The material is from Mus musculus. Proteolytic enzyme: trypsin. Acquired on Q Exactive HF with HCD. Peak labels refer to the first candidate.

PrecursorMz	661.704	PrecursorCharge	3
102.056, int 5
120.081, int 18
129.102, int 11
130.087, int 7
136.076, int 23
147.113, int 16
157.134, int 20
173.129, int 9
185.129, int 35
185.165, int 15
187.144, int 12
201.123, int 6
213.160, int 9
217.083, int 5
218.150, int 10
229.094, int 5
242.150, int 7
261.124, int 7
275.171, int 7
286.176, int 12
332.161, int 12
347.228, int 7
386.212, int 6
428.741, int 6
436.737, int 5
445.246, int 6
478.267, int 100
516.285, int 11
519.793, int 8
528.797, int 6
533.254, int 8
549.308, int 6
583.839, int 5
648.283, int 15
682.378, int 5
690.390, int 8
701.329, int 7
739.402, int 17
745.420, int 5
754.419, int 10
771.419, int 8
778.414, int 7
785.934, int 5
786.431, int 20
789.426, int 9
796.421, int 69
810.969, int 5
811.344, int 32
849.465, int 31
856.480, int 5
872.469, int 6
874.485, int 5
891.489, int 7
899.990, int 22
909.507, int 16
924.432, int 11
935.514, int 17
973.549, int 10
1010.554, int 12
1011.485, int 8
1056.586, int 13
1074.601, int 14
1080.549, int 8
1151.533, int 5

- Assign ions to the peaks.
  - 120.081: immonium F
- 129.102: y1-H2O
- 130.087: y1-NH3
- 136.076: immonium Y
- 147.113: y1
- 157.134: a2
- 173.129: int(TV-CO)
- 185.129: b2
- 201.123: int(TV)
- 286.176: b3
- 347.228: y3
- 428.741: b8-H2O²⁺
- 528.797: b10-H2O²⁺
- 682.378: y6
- 739.402: y7
- 778.414: y8-H2O
- 796.421: y8
- 849.465: y16²⁺
- 874.485: b8
- 891.489: y9-H2O
- 899.990: y17²⁺
- 909.507: y9
- 935.514: y18²⁺
- 973.549: b9
- 1010.554: y10
- 1056.586: b10-H2O
- 1074.601: b10

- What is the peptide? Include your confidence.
  IATPARYTVTLGGTSFTVK (confidence 0.99)

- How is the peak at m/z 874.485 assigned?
  The ion at m/z 874.485 is b8, corresponding to the first 8 residues (IATPARYT), charge 1+.

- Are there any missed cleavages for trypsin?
  Number missed: 1, directly after R6.

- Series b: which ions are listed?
  b2, b3, b8, b9 and b10.

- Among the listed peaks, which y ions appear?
  y1, y3, y6, y7, y8, y9, y10, y16, y17 and y18.